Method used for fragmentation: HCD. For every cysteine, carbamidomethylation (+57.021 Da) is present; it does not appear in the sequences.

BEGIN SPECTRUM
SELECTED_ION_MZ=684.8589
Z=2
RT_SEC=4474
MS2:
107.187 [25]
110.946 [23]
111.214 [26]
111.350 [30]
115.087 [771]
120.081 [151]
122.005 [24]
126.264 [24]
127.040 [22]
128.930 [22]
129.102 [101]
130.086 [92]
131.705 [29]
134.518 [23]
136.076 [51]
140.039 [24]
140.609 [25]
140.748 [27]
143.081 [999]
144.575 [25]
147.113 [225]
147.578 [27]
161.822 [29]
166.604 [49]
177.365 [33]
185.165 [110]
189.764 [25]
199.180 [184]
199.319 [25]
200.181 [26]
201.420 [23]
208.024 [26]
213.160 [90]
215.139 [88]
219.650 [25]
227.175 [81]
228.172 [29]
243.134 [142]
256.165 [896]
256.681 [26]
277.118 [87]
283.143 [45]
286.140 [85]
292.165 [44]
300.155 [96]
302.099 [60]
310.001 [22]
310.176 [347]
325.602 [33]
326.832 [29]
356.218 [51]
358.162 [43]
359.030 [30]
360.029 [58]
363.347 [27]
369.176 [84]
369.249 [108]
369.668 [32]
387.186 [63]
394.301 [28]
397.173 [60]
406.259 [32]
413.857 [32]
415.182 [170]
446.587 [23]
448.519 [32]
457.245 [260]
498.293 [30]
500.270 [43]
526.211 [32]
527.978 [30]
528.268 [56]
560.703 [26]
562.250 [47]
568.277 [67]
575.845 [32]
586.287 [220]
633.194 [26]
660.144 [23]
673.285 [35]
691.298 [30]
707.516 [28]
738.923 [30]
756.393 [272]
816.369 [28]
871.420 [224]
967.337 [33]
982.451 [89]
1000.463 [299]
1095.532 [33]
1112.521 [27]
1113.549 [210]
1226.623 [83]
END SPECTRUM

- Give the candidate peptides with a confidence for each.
  [Carbamyl]-VLLEDGIEFYK, probability 99%

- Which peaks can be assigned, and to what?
  a1 = 115.087; imm F = 120.081; y1-H2O = 129.102; y1-NH3 = 130.086; imm Y = 136.076; b1 = 143.081; y1 = 147.113; int LL-CO = 199.180; int LE-CO = 215.139; int LL = 227.175; a2 = 228.172; int LE = 243.134; b2 = 256.165; int EF = 277.118; int DGI = 286.140; y2-H2O = 292.165; int GIE = 300.155; int EDG = 302.099; y2 = 310.176; int LLE = 356.218; int LED = 358.162; b3 = 369.249; int LEDG = 415.182; y3 = 457.245; b4 = 498.293; y4-H2O = 568.277; y4 = 586.287; y6 = 756.393; y7 = 871.420; y8-H2O = 982.451; y8 = 1000.463; y9-H2O = 1095.532; y9 = 1113.549; y10 = 1226.623

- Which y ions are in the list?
  y1, y2, y3, y4, y6, y7, y8, y9 and y10.